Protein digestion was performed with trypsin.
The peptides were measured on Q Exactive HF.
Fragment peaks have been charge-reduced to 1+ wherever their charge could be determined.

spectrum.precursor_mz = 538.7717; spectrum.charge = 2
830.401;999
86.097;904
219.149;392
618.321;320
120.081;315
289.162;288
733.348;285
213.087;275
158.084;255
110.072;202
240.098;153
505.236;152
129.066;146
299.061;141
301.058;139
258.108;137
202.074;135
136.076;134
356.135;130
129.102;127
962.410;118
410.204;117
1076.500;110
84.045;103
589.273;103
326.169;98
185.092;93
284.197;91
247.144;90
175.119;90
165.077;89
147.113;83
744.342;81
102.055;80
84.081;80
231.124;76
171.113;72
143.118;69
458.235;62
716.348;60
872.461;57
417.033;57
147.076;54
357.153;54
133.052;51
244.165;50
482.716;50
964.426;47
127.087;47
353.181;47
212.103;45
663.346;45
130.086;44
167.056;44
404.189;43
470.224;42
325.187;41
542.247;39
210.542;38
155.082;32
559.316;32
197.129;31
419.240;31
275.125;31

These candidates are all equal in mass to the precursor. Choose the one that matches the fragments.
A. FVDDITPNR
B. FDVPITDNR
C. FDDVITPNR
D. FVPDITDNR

Option D. Matches (b and y ions) = 4 for A, 5 for B, 2 for C and 8 for D.

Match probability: 0.99
Annotated peaks:
  830.401 y7
  86.097 Imm-L/I
  219.149 a2
  618.321 y5
  120.081 Imm-F
  289.162 y2
  733.348 y6
  213.087 PD internal
  505.236 y4
  326.169 PDI internal
  185.092 PD-CO internal
  247.144 b2
  175.119 y1
  404.189 y3
  542.247 PDITD internal
  197.129 VP internal